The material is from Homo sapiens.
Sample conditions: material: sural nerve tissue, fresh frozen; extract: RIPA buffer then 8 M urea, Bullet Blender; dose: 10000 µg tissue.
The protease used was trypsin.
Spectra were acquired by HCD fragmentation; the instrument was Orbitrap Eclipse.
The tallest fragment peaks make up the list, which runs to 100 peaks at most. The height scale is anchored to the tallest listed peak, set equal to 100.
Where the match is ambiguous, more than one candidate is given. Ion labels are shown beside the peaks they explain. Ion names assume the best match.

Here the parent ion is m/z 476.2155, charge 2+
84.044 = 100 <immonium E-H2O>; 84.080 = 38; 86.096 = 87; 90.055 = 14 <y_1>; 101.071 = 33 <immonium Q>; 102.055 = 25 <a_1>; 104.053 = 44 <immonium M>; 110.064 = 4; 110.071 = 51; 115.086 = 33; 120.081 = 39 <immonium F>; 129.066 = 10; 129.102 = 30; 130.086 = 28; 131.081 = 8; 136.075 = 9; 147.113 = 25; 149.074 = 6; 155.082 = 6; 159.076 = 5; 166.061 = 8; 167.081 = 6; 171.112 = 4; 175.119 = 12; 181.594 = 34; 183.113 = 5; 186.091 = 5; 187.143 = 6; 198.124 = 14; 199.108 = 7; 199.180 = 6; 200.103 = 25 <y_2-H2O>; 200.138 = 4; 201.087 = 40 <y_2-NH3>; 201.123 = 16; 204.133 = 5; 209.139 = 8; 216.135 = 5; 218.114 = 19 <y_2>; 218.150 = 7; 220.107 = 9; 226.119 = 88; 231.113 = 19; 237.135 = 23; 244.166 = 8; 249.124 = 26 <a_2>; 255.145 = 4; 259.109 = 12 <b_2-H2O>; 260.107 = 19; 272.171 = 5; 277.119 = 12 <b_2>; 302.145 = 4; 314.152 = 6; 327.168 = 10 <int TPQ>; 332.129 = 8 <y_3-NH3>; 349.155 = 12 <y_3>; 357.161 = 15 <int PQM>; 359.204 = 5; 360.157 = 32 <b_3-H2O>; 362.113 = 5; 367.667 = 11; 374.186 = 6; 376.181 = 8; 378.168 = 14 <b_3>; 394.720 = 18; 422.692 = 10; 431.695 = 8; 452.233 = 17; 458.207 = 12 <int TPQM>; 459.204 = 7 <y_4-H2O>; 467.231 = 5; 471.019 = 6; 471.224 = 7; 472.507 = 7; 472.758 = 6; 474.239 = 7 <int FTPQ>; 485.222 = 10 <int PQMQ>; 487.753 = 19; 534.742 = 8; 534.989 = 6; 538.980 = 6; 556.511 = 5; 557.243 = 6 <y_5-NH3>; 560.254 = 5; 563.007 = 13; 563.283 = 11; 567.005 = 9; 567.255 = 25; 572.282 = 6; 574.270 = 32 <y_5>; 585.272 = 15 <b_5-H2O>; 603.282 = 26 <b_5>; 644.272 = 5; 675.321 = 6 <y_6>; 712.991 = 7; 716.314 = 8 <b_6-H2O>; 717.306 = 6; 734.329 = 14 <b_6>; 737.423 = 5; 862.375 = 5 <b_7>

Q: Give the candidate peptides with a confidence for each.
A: {"EFTPQMQA": "probable, 95%"}